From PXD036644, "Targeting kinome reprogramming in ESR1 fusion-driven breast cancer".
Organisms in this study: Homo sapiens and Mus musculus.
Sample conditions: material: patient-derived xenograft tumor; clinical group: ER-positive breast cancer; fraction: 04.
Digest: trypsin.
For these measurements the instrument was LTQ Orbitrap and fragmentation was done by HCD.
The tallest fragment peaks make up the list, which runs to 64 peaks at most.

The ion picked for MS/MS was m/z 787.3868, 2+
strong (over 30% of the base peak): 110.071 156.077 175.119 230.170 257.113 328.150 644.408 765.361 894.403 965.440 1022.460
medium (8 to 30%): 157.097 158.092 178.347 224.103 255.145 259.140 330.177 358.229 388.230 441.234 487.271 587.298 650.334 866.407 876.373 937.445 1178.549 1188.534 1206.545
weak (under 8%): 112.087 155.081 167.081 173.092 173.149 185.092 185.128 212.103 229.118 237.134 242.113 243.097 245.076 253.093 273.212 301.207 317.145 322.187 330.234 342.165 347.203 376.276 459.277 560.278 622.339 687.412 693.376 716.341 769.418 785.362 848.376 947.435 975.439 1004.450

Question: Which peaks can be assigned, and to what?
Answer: 156.077 is y(1) +H | 255.145 is y(2) +V | 358.229 is b(1) +[+229.1629]-Q | 487.271 is b(2) +E | 650.334 is b(3) +Y | 765.361 is b(4) +D | 894.403 is b(5) +E | 965.440 is b(6) +A | 1022.460 is b(7) +G | 1206.545 is b(9) +PS | 237.134 is y(2)-H2O | 947.435 is b(6)-H2O | 1004.450 is b(7)-H2O | 1188.534 is b(9)-H2O | 330.234 is a(1) | 459.277 is a(2) | 622.339 is a(3) | 866.407 is a(5) | 937.445 is a(6) | 1178.549 is a(9) | 155.081 is internal GP | 157.097 is internal PS-CO | 167.081 is internal PS-H2O | 185.092 is internal PS | 224.103 is internal GPS-H2O | 242.113 is internal GPS | 245.076 is internal DE | 110.071 is imm(H) | 230.170 is cleaved tag

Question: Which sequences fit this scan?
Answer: [+229.1629]-QEYDEAGPSIVH
Estimated confidence: almost certain, 99%
Alternatives: none in contention

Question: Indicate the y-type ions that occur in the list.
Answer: y1 and y2.

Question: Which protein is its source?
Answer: Actin, alpha skeletal muscle (ACTA1, P68133, Homo sapiens), residues 362 to 373; it is shared, with other genes numbering 4.